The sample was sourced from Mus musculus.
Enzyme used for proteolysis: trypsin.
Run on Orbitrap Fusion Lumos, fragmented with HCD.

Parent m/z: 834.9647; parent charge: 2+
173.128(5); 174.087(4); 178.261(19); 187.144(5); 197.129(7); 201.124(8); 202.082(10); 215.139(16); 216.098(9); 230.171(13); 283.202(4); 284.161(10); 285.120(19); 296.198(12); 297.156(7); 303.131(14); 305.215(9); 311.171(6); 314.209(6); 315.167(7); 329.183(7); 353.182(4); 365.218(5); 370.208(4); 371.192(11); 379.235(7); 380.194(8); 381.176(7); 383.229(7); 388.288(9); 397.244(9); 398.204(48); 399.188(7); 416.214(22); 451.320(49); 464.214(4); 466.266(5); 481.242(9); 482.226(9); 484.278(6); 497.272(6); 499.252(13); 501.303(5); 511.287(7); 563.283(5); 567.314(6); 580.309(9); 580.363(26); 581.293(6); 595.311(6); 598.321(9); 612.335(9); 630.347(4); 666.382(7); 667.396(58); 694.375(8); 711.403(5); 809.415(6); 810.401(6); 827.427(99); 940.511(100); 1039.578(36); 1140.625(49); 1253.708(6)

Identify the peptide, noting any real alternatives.
#1 ITNSLTVLC(cam)SEK(tmtpro) | 0.99

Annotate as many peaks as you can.
173.128 is int. SL-CO, 174.087 is int. NS-CO, 187.144 is a2, 197.129 is b2-H2O, 201.124 is int. SL, 202.082 is int. NS, 215.139 is b2, 216.098 is int. TN, 285.120 is int. TNS-H2O, 296.198 is int. LTV-H2O, 297.156 is int. NSL-H2O, 303.131 is int. TNS, 305.215 is cleaved tag, 311.171 is b3-H2O, 314.209 is int. LTV, 315.167 is int. NSL, 329.183 is b3, 398.204 is b4-H2O, 399.188 is b4-NH3, 416.214 is b4, 451.320 is y1, 511.287 is b5-H2O, 580.363 is y2, 612.335 is b6-H2O, 630.347 is b6, 667.396 is y3, 711.403 is b7-H2O, 809.415 is y4-H2O, 810.401 is y4-NH3, 827.427 is y4, 940.511 is y5, 1039.578 is y6, 1140.625 is y7, 1253.708 is y8

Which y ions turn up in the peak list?
y1, y2, y3, y4, y5, y6, y7 and y8.

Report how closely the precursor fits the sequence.
Error +3.6 ppm vs. calculated m/z 834.9617.

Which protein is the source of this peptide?
Eukaryotic translation initiation factor 3 subunit J-A (Eif3j1, Q3UGC7), residues 202 to 213 (other genes whose proteins hold it: 2).